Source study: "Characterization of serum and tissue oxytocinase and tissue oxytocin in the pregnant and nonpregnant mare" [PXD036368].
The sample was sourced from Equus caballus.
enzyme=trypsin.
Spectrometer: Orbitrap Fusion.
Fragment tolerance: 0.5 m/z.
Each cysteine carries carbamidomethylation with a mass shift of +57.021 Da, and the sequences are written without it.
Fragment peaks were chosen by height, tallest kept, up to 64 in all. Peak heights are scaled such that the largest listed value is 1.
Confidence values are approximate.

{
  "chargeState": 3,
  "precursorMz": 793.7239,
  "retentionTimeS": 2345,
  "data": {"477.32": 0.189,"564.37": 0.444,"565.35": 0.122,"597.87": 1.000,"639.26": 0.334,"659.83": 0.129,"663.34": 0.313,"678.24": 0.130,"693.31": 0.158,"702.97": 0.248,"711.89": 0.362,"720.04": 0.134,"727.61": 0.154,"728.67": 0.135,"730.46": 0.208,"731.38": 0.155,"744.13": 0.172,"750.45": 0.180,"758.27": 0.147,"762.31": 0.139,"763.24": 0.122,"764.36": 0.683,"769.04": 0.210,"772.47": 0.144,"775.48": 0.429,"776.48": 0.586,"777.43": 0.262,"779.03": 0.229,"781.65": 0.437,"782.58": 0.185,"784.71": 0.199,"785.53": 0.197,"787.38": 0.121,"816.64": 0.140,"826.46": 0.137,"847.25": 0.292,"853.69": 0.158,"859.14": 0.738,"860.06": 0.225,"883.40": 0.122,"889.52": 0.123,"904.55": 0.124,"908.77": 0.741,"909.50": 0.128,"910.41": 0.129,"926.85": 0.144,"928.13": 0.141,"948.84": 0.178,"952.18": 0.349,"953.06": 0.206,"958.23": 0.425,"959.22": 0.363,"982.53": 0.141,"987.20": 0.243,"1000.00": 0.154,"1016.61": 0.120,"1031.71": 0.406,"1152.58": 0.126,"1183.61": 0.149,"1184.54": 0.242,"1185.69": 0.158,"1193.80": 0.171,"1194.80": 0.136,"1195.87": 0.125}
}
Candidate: AVFPLSNSGSGGGWSAQLVSSQDK (prob. 90%)
Mods: none | Formula: C103H159N29O36 | Error: -0.2 ppm | Bonds covered: 8 of 23 | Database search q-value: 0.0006 | From protein: protein-glutamine gamma-glutamyltransferase (TGM3, F6YMM5) | Location: 72-95 | Organism: Equus caballus | Neutral mass: 2378.150 Da
What each peak is:
477.32  y4
564.37  y5
663.34  y6
776.48  y7
904.55  y8
926.85  y19^2+
1031.71  y21^2+
702.97  b15^2+
859.14  b18^2+
908.77  b19^2+
952.18  b20^2+
565.35  y5 iso1
777.43  y7 iso1